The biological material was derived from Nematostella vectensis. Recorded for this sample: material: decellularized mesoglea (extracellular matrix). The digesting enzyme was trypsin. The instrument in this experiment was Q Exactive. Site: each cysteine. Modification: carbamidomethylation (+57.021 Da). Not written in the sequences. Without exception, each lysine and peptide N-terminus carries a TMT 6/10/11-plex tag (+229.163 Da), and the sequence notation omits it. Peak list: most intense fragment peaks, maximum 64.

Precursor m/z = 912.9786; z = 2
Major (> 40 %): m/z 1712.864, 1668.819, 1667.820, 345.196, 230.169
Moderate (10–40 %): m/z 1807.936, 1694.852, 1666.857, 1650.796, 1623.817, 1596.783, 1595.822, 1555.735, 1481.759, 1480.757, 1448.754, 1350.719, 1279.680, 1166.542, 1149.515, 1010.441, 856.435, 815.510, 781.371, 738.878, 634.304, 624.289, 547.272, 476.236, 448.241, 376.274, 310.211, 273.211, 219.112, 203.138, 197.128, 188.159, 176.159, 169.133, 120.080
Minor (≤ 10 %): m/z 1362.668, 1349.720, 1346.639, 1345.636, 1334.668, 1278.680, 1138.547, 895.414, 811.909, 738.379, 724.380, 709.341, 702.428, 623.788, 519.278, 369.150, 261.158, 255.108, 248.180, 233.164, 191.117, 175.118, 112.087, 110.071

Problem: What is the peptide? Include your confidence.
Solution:
- DMASFNDRPVIFAL 99%

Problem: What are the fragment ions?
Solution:
ion	m/z
y2	203.138
y7	815.510
y11	1278.680
y12	1349.720
y13	1480.757
b1	345.196
b2	476.236
b3	547.272
b4	634.304
b5	781.371
b6	895.414
b7	1010.441
b8	1166.542
b10	1362.668
b11 2+	738.379
b12 2+	811.909
b8-NH3	1149.515
b9-NH3 2+	623.788
b10-NH3	1345.636
a2	448.241
a3	519.278
a8	1138.547
a10	1334.668
internal-PVI	310.211
imm. R-NH3	112.087
imm. F	120.080
cleaved tag	230.169
b10-NH3 isotope	1346.639